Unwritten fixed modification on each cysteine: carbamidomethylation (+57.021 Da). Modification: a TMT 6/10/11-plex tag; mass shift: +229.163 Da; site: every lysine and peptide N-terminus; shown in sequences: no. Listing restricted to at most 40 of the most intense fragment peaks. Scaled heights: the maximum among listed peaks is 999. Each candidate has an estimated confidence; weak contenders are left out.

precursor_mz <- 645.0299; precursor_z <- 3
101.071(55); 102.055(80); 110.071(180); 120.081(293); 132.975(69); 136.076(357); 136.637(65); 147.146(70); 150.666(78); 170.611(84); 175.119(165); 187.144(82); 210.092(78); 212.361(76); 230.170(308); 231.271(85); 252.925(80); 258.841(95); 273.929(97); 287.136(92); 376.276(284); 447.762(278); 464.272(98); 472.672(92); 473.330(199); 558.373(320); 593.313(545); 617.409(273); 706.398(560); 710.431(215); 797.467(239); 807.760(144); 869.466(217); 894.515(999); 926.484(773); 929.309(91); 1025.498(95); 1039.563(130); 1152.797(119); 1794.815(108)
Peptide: YAEIYGIPSAHTLLR
Reliability: very strong, 99%
Molecular formula: C87[13C]4H142N21[15N]O24; Mass error: +0.4 ppm; Matched intensity: 62%; Backbone bonds with an ion: 9 of 14; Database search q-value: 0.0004; From protein: Saccharopine dehydrogenase (NAD(+), L-glutamate-forming) (AASS, A0ABI7W0N0); Species: Felis catus; Precursor neutral mass: 1932.068 Da; Residues the ladder does not order: Y1-A2, A10-L14
Annotated peaks: immonium E (102.06) | immonium H (110.07) | immonium Y (136.08) | y1 (175.12) | intact tag (230.17) | y8(2+) (447.76) | b2 (464.27) | b3 (593.31) | b4 (706.40) | y6 (710.43) | y7 (797.47) | b5 (869.47) | y8 (894.52) | b6 (926.48) | b7 (1039.56)

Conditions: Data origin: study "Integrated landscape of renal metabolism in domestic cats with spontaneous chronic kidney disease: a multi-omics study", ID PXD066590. The origin of the sample is Felis catus. Conditions of this sample: material: kidney medulla. The sample was digested using trypsin. Measurements were performed with Orbitrap Fusion Lumos as the instrument.